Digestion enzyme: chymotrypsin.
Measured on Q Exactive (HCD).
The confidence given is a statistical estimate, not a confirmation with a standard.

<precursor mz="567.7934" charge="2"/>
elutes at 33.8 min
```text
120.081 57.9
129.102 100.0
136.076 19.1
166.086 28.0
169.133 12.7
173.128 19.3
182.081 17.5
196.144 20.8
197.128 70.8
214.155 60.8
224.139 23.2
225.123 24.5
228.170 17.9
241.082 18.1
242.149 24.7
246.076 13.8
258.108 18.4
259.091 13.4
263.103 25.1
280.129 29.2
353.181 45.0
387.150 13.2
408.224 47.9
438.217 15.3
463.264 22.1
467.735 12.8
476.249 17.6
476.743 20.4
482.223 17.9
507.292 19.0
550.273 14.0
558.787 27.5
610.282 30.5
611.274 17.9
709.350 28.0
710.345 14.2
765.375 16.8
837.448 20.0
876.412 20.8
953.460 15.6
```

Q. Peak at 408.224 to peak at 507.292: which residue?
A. The residue matching the gap of 99.068 is valine (V), residue mass 99.068.

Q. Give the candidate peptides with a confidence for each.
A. QLQEEVKNF (prob. 0.99)

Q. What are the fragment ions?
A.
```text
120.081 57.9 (F immonium)
129.102 100.0 (?)
136.076 19.1 (?)
166.086 28.0 (y1)
169.133 12.7 (?)
173.128 19.3 (?)
182.081 17.5 (?)
196.144 20.8 (?)
197.128 70.8 (?)
214.155 60.8 (a2)
224.139 23.2 (b2-H2O)
225.123 24.5 (b2-NH3)
228.170 17.9 (int(VK))
241.082 18.1 (int(EE-H2O))
242.149 24.7 (b2)
246.076 13.8 (?)
258.108 18.4 (int(QE))
259.091 13.4 (int(EE))
263.103 25.1 (y2-NH3)
280.129 29.2 (y2)
353.181 45.0 (b3-NH3)
387.150 13.2 (int(QEE))
408.224 47.9 (y3)
438.217 15.3 (y7-H2O 2+)
463.264 22.1 (?)
467.735 12.8 (?)
476.249 17.6 (b8-H2O 2+)
476.743 20.4 (b8-NH3 2+)
482.223 17.9 (b4-NH3)
507.292 19.0 (y4)
550.273 14.0 (?)
558.787 27.5 (precursor-H2O 2+)
610.282 30.5 (b5-H2O)
611.274 17.9 (?)
709.350 28.0 (b6-H2O)
710.345 14.2 (?)
765.375 16.8 (y6)
837.448 20.0 (b7-H2O)
876.412 20.8 (y7-NH3)
953.460 15.6 (?)
```

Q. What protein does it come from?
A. Small ribosomal subunit protein mS26 (MRPS26, Q9BYN8), residues 159 to 167.

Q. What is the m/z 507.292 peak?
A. For m/z 507.292, the assignment is y4: the last 4 residues (VKNF), charge 1+.

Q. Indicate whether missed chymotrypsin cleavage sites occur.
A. Missed sites: 1, after L2.

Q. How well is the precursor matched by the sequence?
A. The calculated m/z is 567.7931, so the error is +0.5 ppm.